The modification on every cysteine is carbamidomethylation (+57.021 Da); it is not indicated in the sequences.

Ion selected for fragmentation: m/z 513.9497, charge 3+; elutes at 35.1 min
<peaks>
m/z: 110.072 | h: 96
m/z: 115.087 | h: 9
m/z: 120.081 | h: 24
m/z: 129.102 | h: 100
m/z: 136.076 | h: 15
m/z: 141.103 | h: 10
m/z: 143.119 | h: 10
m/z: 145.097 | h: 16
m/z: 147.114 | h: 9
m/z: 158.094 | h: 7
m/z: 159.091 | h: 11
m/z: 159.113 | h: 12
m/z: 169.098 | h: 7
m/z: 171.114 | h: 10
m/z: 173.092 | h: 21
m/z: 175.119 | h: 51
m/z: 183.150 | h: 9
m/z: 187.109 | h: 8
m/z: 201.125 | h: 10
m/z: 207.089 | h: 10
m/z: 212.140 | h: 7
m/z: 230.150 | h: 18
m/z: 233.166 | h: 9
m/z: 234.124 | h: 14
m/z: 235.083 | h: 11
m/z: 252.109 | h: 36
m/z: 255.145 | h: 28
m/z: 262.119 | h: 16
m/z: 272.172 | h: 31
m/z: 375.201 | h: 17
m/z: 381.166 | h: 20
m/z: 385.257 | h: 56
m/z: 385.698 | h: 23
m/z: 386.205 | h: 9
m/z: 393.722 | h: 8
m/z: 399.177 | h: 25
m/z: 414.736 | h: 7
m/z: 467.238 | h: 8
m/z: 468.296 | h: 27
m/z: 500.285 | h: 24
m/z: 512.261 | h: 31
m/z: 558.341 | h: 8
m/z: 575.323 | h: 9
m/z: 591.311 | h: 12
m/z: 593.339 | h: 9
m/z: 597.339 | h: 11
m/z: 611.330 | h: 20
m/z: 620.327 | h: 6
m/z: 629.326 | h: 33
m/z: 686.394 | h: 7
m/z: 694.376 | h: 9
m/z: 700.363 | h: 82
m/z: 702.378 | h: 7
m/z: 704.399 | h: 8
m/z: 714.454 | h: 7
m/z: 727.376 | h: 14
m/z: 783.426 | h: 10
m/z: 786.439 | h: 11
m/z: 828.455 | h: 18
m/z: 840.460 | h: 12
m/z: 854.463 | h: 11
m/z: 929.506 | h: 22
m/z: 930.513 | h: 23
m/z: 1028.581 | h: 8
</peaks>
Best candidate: HNFLVTKAEDIPR
Confidence: confident, 99%
Modified residues: none; Chemical formula: C69H110N20O20; Calculated monoisotopic mass: 1538.8205 Da; Precursor error: +4.4 ppm; Explained intensity: 60%; Backbone bonds with an ion: 11 of 12; Stretches of unproven order: H1-N2
Peaks accounted for:
<peaks>
m/z: 110.072 | h: 96 | annotation: H immonium
m/z: 115.087 | h: 9 | annotation: none
m/z: 120.081 | h: 24 | annotation: F immonium
m/z: 129.102 | h: 100 | annotation: none
m/z: 136.076 | h: 15 | annotation: none
m/z: 141.103 | h: 10 | annotation: none
m/z: 143.119 | h: 10 | annotation: none
m/z: 145.097 | h: 16 | annotation: none
m/z: 147.114 | h: 9 | annotation: none
m/z: 158.094 | h: 7 | annotation: y1-NH3+
m/z: 159.091 | h: 11 | annotation: none
m/z: 159.113 | h: 12 | annotation: none
m/z: 169.098 | h: 7 | annotation: none
m/z: 171.114 | h: 10 | annotation: none
m/z: 173.092 | h: 21 | annotation: none
m/z: 175.119 | h: 51 | annotation: y1+
m/z: 183.150 | h: 9 | annotation: none
m/z: 187.109 | h: 8 | annotation: none
m/z: 201.125 | h: 10 | annotation: int. VT
m/z: 207.089 | h: 10 | annotation: none
m/z: 212.140 | h: 7 | annotation: int. TK-H2O
m/z: 230.150 | h: 18 | annotation: int. TK
m/z: 233.166 | h: 9 | annotation: none
m/z: 234.124 | h: 14 | annotation: int. NF-CO
m/z: 235.083 | h: 11 | annotation: b2-NH3+
m/z: 252.109 | h: 36 | annotation: b2+
m/z: 255.145 | h: 28 | annotation: y2-NH3+
m/z: 262.119 | h: 16 | annotation: int. NF
m/z: 272.172 | h: 31 | annotation: y2+
m/z: 375.201 | h: 17 | annotation: int. NFL
m/z: 381.166 | h: 20 | annotation: b3-H2O+
m/z: 385.257 | h: 56 | annotation: y3+
m/z: 385.698 | h: 23 | annotation: none
m/z: 386.205 | h: 9 | annotation: none
m/z: 393.722 | h: 8 | annotation: none
m/z: 399.177 | h: 25 | annotation: b3+
m/z: 414.736 | h: 7 | annotation: y7++
m/z: 467.238 | h: 8 | annotation: none
m/z: 468.296 | h: 27 | annotation: none
m/z: 500.285 | h: 24 | annotation: y4+
m/z: 512.261 | h: 31 | annotation: b4+
m/z: 558.341 | h: 8 | annotation: none
m/z: 575.323 | h: 9 | annotation: none
m/z: 591.311 | h: 12 | annotation: none
m/z: 593.339 | h: 9 | annotation: none
m/z: 597.339 | h: 11 | annotation: none
m/z: 611.330 | h: 20 | annotation: b5+
m/z: 620.327 | h: 6 | annotation: none
m/z: 629.326 | h: 33 | annotation: y5+
m/z: 686.394 | h: 7 | annotation: none
m/z: 694.376 | h: 9 | annotation: none
m/z: 700.363 | h: 82 | annotation: y6+
m/z: 702.378 | h: 7 | annotation: none
m/z: 704.399 | h: 8 | annotation: none
m/z: 714.454 | h: 7 | annotation: none
m/z: 727.376 | h: 14 | annotation: none
m/z: 783.426 | h: 10 | annotation: none
m/z: 786.439 | h: 11 | annotation: none
m/z: 828.455 | h: 18 | annotation: y7+
m/z: 840.460 | h: 12 | annotation: none
m/z: 854.463 | h: 11 | annotation: none
m/z: 929.506 | h: 22 | annotation: y8+
m/z: 930.513 | h: 23 | annotation: y8+ iso1
m/z: 1028.581 | h: 8 | annotation: y9+
</peaks>

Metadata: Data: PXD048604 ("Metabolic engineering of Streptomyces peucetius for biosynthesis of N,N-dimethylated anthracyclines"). The sample was sourced from Streptomyces peucetius subsp. caesius. Digestion of the proteins employed trypsin. Fragment spectra were generated by HCD and measured on Q Exactive HF.